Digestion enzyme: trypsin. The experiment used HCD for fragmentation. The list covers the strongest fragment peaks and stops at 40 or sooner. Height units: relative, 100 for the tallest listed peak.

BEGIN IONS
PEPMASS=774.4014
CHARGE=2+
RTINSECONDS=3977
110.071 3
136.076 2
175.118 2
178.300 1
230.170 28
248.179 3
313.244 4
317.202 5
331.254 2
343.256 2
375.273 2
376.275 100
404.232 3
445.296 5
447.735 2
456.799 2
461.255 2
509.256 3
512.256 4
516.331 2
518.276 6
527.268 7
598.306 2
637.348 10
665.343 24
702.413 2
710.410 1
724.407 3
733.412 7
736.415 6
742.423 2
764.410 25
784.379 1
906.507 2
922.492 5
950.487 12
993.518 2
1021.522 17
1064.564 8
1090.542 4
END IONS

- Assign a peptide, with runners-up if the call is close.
  [TMT6plex]-SSGGFVWAC[Trioxidation]K[TMT6plex]
Assignment confidence: very likely

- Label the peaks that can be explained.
  230.17,intact tag
317.20,b1
376.28,y1
404.23,b2
461.26,b3
509.26,y2-H2O
518.28,b4
527.27,y2
598.31,y3
637.35,a5
665.34,b5
736.42,a6
764.41,b6
784.38,y4
922.49,a7
950.49,b7
1021.52,b8